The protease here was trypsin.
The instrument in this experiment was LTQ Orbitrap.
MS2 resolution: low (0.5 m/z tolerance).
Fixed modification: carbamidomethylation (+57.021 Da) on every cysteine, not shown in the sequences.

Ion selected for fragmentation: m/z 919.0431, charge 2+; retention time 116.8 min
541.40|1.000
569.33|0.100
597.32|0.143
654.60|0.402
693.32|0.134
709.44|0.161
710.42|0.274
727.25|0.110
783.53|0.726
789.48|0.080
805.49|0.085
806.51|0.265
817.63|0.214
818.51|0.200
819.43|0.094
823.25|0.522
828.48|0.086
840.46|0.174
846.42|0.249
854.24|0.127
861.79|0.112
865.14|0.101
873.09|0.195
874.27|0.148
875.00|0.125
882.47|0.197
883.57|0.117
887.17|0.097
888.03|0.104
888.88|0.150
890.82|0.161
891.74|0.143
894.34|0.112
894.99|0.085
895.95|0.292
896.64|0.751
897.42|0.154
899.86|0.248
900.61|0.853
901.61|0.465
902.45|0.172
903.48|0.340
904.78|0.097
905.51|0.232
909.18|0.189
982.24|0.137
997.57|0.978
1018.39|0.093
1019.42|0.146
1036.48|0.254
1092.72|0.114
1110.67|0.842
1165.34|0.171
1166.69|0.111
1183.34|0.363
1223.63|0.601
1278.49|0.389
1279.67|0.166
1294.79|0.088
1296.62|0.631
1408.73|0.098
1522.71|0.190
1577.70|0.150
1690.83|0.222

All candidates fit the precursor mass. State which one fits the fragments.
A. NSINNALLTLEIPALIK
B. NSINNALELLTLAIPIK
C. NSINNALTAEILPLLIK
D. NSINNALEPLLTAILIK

NSINNALLTLEIPALIK, labeled A. Per candidate, the matched b and y ions number 18 for A, 14 for B, 12 for C and 10 for D.

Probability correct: 99%
Ions assigned:
| m/z | ion |
|---|---|
| 541.40 | y5 |
| 997.57 | y9 |
| 1110.67 | y10 |
| 896.64 | y8 |
| 783.53 | y7 |
| 1296.62 | b12 |
| 1223.63 | y11 |
| 654.60 | y6 |
| 1183.34 | b11 |
| 710.42 | b7-NH3 |
| 1036.48 | b10-H2O |
| 1690.83 | b16 |
| 1522.71 | y14 |
| 840.46 | b8 |
| 709.44 | b7-H2O |
| 1577.70 | b15 |
| 597.32 | b6-NH3 |
| 1092.72 | y10-H2O |
| 1166.69 | b11-NH3 |
| 727.25 | b7 |
| 1408.73 | y13 |
| 1294.79 | y12 |